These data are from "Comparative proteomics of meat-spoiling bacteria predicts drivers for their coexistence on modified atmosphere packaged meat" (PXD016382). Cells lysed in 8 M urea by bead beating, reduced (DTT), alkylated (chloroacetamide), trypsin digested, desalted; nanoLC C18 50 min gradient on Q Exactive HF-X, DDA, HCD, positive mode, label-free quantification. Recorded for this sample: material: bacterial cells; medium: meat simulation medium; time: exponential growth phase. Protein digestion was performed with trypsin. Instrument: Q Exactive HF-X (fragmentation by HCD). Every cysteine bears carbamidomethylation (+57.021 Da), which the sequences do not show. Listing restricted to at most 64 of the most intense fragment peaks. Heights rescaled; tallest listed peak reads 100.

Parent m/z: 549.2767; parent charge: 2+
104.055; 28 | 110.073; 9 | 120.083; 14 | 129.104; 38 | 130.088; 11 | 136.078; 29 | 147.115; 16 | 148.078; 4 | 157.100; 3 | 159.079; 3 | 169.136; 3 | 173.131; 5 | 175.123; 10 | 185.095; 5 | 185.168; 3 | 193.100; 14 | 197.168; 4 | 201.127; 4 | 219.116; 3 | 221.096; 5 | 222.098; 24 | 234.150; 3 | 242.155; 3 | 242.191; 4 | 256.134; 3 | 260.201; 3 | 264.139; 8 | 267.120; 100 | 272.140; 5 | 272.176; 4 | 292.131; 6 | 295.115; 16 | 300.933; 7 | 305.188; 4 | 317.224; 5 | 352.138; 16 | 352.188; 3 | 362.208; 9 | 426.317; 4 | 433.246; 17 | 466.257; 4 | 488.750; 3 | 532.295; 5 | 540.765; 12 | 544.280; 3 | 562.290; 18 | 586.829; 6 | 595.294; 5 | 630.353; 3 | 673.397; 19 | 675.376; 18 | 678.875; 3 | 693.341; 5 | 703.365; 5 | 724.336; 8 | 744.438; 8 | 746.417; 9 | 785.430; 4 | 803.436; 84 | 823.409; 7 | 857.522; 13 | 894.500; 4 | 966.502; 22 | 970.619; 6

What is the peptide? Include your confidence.
MYGAIEAGGTK [0.99]

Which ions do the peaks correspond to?
104.055 = M immonium, 129.104 = y(1)-H2O+, 130.088 = y(1)-NH3+, 136.078 = Y immonium, 147.115 = y(1)+, 159.079 = internal GT, 193.100 = internal YG-CO, 221.096 = internal YG, 242.155 = internal GAI, 267.120 = a(2)+, 292.131 = internal YGA, 295.115 = b(2)+, 305.188 = y(3)+, 352.138 = b(3)+, 362.208 = y(4)+, 433.246 = y(5)+, 540.765 = precursor-NH3++, 544.280 = y(6)-H2O+, 562.290 = y(6)+, 675.376 = y(7)+, 746.417 = y(8)+, 785.430 = y(9)-H2O+, 803.436 = y(9)+, 966.502 = y(10)+